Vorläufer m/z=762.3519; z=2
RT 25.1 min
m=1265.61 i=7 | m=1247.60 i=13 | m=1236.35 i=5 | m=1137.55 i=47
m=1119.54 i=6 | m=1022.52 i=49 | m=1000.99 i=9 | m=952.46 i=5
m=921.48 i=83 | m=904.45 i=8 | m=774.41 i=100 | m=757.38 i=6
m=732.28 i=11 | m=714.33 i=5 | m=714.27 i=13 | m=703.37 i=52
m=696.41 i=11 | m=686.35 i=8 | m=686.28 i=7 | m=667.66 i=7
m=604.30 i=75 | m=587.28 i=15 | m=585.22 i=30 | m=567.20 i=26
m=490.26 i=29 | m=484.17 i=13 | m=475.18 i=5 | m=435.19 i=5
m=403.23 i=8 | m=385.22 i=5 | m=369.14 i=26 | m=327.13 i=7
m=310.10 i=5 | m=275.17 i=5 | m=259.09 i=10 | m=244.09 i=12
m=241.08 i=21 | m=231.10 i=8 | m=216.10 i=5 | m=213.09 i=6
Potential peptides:
1) EEQDTFAVNSQQK [almost certain]
PTMs: none
Monoisotopic mass: 1522.6900 Da
Precursor error: -0.5 ppm
Matched intensity: 86%
Backbone bonds with an ion: 10 of 12
Neutral mass: 1522.689 Da
Residues the ladder does not order: Q12-K13
Interpreted peaks: 216.10 is internal SQ, 231.10 is a2, 241.08 is b2-H2O, 244.09 is internal QD, 259.09 is b2, 275.17 is y2, 369.14 is b3-H2O, 385.22 is y3-H2O, 403.23 is y3, 435.19 is internal DTFA, 484.17 is b4-H2O, 490.26 is y4, 585.22 is b5-H2O, 587.28 is y5-NH3, 604.30 is y5, 686.35 is y6-NH3, 703.37 is y6, 732.28 is b6-H2O, 757.38 is y7-NH3, 774.41 is y7, 904.45 is y8-NH3, 921.48 is y8, 1022.52 is y9, 1119.54 is y10-H2O, 1137.55 is y10, 1247.60 is y11-H2O, 1265.61 is y11

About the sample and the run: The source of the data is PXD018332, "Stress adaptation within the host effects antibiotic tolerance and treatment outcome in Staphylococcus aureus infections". Source organism: Staphylococcus aureus. The sample: extract: insoluble protein fraction, trypsin digest. enzyme=trypsin. The data come from Q Exactive.